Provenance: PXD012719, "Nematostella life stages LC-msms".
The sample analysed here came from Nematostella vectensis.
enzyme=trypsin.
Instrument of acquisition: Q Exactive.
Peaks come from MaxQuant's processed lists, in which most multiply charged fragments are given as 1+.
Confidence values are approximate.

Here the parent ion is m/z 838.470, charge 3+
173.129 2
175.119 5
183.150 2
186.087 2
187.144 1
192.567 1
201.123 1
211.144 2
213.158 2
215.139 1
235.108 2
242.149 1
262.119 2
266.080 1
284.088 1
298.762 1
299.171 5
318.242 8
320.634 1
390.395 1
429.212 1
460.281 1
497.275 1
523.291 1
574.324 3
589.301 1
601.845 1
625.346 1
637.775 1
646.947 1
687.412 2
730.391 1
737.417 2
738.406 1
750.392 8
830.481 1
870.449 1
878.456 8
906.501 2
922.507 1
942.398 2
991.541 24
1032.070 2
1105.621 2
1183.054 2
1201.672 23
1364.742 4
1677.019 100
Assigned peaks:
y1 +R: 175.119
y5: 750.392
y6 +Q: 878.456
y7 +L: 991.541
y9 +PI: 1201.672
y10 +Y: 1364.742
b2 +QG: 186.087
b3 +L: 299.171
b19++: 1105.621
b5-NH3: 523.291
internal QGDK: 429.212
Potential peptides: {"QGLIQGDKPVIYPILQWLFER": "near certain"}
Mods: none | Formula: C120H185N29O30 | Matched intensity: 34% | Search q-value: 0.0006 | Neutral mass: 2512.388 Da